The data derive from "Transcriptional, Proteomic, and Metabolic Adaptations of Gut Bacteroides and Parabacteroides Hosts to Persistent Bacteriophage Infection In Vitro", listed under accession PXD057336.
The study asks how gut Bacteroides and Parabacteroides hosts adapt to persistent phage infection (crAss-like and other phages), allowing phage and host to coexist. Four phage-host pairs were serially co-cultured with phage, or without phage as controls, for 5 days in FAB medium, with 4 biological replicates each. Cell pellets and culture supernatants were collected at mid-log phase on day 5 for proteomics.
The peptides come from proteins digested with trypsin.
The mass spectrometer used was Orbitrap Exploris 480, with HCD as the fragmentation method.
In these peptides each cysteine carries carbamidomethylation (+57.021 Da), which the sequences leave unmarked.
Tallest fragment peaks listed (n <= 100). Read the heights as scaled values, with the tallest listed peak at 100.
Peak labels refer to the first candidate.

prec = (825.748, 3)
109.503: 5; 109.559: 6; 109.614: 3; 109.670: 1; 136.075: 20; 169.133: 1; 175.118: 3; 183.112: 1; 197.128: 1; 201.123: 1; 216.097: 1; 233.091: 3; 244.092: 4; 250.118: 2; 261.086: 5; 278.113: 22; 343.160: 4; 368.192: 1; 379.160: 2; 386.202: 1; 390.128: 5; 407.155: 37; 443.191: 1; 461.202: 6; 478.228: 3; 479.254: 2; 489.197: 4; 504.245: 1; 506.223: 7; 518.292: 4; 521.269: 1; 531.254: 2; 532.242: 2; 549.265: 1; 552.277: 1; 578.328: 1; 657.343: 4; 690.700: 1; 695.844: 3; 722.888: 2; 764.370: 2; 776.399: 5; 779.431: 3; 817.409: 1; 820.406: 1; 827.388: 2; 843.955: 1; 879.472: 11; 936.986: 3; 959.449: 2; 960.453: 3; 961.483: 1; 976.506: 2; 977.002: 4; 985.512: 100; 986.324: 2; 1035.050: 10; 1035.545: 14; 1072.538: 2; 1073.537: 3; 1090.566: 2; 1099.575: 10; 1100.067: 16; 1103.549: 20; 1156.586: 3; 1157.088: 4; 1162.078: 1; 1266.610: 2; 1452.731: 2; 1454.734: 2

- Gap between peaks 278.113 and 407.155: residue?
  The spacing comes out at 129.042. That corresponds to glutamate (E), residue mass 129.043.

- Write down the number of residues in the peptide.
  Residues: 21.

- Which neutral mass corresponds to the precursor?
  (m/z − 1.00728) × 3 = 2474.222 Da.

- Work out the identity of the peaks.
    175.12 y1 +R
  518.29 y4 +TIE
  1090.57 y9
  722.89 y12++ +PRT
  779.43 y13++ +L
  843.96 y14++ +E
  879.47 y15++ +A
  936.99 y16++ +D
  985.51 y17++ +P
  1035.05 y18++ +V
  1099.58 y19++ +E
  1156.59 y20++ +N
  278.11 b2 +YN
  407.16 b3 +E
  506.22 b4 +V
  1073.54 y9-NH3
  976.51 y17-H2O++
  977.00 y17-NH3++
  261.09 b2-NH3
  390.13 b3-NH3
  489.20 b4-NH3
  1266.61 b11-H2O
  250.12 a2
  379.16 a3
  478.23 a4
  183.11 int(SL-H2O)
  201.12 int(SL)
  216.10 int(NE-CO)
  244.09 int(NE)
  343.16 int(NEV)
  136.08 immonium Y
  1035.55 y18++ isotope
  1157.09 y20++ isotope

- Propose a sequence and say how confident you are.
  YNEVPDAELPRTESLKDTIER
ID confidence: confident
Likely interfering peptide: VPGGPAVIGVAEAENNR/2 at m/z 825.43, with b2 197.13, y4 532.24, b7 578.33, y9 959.45, y10 1072.54